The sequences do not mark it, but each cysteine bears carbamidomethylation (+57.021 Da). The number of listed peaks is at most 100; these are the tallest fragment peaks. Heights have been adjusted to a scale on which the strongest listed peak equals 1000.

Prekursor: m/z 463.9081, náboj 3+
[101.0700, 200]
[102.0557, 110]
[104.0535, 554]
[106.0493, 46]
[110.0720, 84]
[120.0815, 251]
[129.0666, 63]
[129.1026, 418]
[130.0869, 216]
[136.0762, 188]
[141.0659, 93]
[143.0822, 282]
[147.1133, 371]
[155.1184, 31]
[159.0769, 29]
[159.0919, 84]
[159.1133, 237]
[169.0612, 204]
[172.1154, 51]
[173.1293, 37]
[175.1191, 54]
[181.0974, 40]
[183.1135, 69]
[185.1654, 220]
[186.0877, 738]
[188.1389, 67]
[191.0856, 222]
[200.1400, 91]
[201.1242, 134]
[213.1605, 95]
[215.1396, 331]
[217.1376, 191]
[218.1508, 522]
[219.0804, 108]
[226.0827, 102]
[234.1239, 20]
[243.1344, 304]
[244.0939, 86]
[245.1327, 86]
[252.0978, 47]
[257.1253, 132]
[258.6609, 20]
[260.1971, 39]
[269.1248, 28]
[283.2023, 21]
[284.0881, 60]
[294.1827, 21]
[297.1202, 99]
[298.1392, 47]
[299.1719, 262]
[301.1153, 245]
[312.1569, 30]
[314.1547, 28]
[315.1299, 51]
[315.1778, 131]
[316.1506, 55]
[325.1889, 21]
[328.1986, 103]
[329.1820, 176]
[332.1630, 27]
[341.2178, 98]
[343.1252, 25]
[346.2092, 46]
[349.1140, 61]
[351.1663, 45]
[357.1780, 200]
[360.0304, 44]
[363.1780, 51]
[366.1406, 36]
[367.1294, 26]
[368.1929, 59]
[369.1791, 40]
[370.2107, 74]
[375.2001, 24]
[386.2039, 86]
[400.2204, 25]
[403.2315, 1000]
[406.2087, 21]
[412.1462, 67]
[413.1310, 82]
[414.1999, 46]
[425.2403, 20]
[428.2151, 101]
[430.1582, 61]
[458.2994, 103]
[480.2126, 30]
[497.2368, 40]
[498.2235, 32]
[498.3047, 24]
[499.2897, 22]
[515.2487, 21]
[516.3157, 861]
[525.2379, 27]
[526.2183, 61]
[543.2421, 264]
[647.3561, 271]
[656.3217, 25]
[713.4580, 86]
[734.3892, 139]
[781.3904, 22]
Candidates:
1) LENADISMLGQAK	0.99
Mass error: +4.0 ppm
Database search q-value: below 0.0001
Fragment ions: 101.0700 is imm(Q), 102.0557 is imm(E), 104.0535 is imm(M), 129.1026 is y1-H2O, 130.0869 is y1-NH3, 147.1133 is y1, 186.0877 is int(NA), 191.0856 is int(SM-CO), 200.1400 is y2-H2O, 201.1242 is y2-NH3, 215.1396 is a2, 217.1376 is int(ML-CO), 218.1508 is y2, 219.0804 is int(SM), 226.0827 is int(EN-H2O), 243.1344 is b2, 244.0939 is int(EN), 245.1327 is int(ML), 257.1253 is int(GQA), 258.6609 is y5++, 297.1202 is int(ENA-H2O), 298.1392 is int(DIS-H2O), 299.1719 is int(LGQ), 301.1153 is int(NAD), 314.1547 is int(ISM-H2O), 315.1299 is int(ENA), 316.1506 is int(DIS), 328.1986 is y3-H2O, 329.1820 is a3, 332.1630 is int(ISM), 346.2092 is y3, 357.1780 is b3, 370.2107 is int(LGQA), 386.2039 is y4-NH3, 400.2204 is a4, 403.2315 is y4, 414.1999 is int(NADI), 428.2151 is b4, 430.1582 is int(ENAD), 499.2897 is y5-NH3, 515.2487 is a5, 516.3157 is y5, 526.2183 is b5-NH3, 543.2421 is b5, 647.3561 is y6, 656.3217 is b6, 734.3892 is y7

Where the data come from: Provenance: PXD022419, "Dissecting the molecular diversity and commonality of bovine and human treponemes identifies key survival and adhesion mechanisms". The enzyme used for digestion was trypsin. Spectra were acquired on Q Exactive.